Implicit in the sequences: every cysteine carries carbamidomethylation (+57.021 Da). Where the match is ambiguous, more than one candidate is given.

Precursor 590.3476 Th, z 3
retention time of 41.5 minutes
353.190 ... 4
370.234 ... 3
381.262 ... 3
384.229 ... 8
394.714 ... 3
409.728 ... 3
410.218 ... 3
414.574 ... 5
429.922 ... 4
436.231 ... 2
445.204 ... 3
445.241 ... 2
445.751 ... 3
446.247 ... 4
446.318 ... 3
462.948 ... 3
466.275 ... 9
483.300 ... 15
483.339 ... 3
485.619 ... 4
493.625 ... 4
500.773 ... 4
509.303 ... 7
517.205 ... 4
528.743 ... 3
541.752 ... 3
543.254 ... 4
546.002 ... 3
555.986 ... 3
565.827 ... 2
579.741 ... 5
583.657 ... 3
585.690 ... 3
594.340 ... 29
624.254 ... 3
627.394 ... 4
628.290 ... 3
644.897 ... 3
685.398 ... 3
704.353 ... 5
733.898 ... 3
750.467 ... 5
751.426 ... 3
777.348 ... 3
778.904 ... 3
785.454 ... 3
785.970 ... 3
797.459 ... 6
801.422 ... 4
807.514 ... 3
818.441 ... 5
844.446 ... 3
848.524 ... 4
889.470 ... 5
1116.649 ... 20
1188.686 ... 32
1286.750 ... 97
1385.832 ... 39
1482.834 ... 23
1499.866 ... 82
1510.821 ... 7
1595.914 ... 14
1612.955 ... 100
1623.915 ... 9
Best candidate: GVLNVVAVKAPGFGERR, probability 0.99
Modifications: none | Elemental formula: C79H133N25O21 | Theoretical neutral mass: 1768.0108 Da | Precursor error: +5.8 ppm | Bonds covered: 8 of 16 | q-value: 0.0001 | Precursor neutral mass: 1768.021 Da | Residues the ladder does not order: G1-V2, V8-K9, P11-R17
Assigned peaks: 384.229 [b4], 409.728 [y7^2], 436.231 [y8-H2O^2], 445.241 [y8^2], 466.275 [b5-NH3], 483.300 [b5], 500.773 [y9-NH3^2], 594.340 [y11^2], 704.353 [y6-NH3], 801.422 [y7-NH3], 818.441 [y7], 889.470 [y8], 1116.649 [y10], 1286.750 [y12], 1385.832 [y13], 1482.834 [y14-NH3], 1499.866 [y14], 1595.914 [y15-NH3], 1612.955 [y15]

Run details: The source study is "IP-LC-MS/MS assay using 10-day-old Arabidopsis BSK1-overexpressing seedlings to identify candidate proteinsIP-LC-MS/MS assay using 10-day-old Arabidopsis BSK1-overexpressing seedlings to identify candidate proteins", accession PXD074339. Material from Arabidopsis thaliana was analysed. The peptides result from digestion with trypsin. Instrument = timsTOF Pro; fragmentation = CID.